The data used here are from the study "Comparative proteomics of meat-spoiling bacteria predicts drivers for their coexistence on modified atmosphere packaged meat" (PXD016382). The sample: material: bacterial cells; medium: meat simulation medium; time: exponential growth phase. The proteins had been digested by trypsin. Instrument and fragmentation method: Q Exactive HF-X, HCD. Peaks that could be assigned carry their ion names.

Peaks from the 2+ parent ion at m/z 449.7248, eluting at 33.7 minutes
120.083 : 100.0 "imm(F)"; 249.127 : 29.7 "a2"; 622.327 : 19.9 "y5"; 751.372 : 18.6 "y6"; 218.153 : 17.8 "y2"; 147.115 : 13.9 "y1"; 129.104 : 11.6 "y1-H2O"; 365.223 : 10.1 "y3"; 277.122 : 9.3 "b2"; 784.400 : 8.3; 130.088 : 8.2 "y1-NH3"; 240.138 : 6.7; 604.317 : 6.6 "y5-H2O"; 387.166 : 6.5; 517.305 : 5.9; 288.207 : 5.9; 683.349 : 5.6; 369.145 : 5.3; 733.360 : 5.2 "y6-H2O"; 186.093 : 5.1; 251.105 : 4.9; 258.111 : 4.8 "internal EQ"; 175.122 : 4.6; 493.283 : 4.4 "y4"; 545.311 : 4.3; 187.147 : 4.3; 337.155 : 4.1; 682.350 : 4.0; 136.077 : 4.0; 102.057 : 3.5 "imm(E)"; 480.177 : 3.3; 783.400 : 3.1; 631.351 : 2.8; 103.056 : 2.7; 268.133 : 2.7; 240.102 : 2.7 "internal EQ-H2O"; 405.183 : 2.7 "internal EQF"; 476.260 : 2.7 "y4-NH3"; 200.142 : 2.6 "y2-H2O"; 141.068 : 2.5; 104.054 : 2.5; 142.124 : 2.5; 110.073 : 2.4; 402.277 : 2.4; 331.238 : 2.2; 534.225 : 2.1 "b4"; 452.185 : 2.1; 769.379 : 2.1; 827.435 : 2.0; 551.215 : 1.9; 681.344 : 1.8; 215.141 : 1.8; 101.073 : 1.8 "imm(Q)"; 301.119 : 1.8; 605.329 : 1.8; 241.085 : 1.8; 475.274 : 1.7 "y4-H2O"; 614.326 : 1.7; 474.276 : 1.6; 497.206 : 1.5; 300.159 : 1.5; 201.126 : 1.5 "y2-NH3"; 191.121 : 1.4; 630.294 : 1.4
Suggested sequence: FEEQFAK
Est. probability: 0.99
Modifications: none
Share of listed intensity explained: 68%
Bond coverage: 6 of 6
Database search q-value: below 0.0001
Precursor neutral mass: 897.435 Da